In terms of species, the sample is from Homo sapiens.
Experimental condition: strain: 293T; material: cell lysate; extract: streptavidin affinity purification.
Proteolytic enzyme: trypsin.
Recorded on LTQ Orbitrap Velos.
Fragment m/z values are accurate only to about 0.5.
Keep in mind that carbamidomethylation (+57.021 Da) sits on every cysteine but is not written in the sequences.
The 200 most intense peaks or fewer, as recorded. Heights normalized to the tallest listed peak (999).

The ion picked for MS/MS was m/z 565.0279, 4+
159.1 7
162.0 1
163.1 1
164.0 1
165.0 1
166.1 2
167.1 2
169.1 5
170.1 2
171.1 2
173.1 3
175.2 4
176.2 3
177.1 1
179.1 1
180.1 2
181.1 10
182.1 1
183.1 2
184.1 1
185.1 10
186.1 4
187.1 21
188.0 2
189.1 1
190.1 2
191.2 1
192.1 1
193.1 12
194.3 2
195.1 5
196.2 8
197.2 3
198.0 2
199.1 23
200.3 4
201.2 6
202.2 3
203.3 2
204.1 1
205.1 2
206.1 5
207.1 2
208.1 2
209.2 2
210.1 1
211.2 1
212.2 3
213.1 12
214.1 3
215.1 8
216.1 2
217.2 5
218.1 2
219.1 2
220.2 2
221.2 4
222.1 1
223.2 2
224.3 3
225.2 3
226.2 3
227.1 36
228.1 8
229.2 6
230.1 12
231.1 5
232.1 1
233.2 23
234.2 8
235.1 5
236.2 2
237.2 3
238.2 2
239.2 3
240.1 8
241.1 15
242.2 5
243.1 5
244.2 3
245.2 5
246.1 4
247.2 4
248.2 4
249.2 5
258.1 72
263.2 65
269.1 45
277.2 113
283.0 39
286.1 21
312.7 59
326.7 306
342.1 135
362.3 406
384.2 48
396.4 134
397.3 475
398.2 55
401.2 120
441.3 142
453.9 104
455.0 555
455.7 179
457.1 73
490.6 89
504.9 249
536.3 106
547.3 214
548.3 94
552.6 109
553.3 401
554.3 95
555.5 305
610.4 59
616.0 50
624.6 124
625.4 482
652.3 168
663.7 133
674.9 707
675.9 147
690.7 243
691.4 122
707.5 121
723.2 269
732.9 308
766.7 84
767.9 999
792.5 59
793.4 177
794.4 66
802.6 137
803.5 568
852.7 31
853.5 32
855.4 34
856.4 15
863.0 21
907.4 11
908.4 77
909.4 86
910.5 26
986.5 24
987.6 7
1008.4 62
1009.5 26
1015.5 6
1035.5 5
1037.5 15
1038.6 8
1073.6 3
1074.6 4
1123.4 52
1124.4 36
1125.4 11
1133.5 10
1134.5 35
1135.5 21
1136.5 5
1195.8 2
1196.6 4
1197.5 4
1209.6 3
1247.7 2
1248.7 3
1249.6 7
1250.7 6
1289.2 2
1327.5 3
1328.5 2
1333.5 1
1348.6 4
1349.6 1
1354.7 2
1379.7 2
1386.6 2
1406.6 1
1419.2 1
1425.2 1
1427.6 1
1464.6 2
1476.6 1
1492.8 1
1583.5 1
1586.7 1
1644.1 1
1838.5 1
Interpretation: HMFHVAWVDPEDPYK[+4.0251]GYR[+6.0201]
Match confidence: 0.99
Monoisotopic mass: 2256.0820 Da
Share of listed intensity explained: 67%
Bond coverage: 12 of 17
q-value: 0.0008
Protein match: Acetyl-CoA carboxylase 1 (ACACA, Q13085)
Neutral mass: 2256.082 Da
Matched peaks:
269.1: b2+
277.2: b4++
326.7: b5++
362.3: b6++
384.2: y3-NH3+
397.3: y6++
401.2: y3+
455.0: y7++ or b7++
504.9: b8++
536.3: y13+++ or b4-NH3+
553.3: b4+
554.3: b4+ isotope
625.4: y10++
652.3: b5+
663.7: y16+++
674.9: y11++
707.5: y17+++
723.2: b6+
732.9: b12++
767.9: y12++
793.4: y6+
794.4: y6+ isotope
803.5: y13++
863.0: b14++
908.4: y7+
909.4: b7+
910.5: b7+ isotope
1008.4: b8+
1009.5: b8+ isotope
1123.4: b9+
1124.4: b9+ isotope
1134.5: y9+
1135.5: y9+ isotope